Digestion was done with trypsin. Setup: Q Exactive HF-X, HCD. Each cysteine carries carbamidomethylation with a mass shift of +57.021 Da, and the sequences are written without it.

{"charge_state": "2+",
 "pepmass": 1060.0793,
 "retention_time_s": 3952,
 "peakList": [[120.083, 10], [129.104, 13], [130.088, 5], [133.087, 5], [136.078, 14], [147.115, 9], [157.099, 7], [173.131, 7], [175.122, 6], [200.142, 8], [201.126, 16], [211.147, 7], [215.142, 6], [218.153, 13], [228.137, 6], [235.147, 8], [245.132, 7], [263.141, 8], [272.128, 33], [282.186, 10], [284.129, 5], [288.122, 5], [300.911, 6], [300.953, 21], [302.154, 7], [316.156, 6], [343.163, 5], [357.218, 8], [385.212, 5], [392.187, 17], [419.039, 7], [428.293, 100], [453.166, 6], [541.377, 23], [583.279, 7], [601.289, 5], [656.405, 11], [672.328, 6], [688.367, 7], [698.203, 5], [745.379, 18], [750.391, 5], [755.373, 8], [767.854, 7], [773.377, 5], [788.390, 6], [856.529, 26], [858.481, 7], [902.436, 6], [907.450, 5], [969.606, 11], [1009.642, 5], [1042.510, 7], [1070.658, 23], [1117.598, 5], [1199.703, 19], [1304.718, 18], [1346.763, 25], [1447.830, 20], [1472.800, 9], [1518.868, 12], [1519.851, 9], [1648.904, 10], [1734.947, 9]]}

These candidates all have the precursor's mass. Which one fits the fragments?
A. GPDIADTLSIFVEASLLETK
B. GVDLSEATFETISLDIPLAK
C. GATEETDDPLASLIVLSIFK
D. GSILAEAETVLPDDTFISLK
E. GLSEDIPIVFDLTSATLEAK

GVDLSEATFETISLDIPLAK, labeled B. Matching the b and y ions to the spectrum gives 1 for A, 19 for B, 1 for C, 1 for D and 2 for E.

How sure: very strong, 99%
Labelled peaks: 428.293: y4; 272.128: b3; 856.529: y8; 1346.763: y12; 541.377: y5; 1070.658: y10; 1447.830: y13; 1199.703: y11; 745.379: a8; 201.126: y2-NH3; 129.104: a2; 218.153: y2; 1518.868: y14; 656.405: y6; 969.606: y9; 282.186: internal-PLA; 120.083: imm(F); 147.115: y1; 1734.947: y16; 357.218: a4; 755.373: b8-H2O; 200.142: y2-H2O; 583.279: b6-H2O; 157.099: b2; 211.147: internal-IP; 672.328: b7; 902.436: b9-H2O; 316.156: internal-DLS; 215.142: internal-TI; 773.377: b8; 288.122: internal-SEA; 385.212: b4; 601.289: b6; 130.088: y1-NH3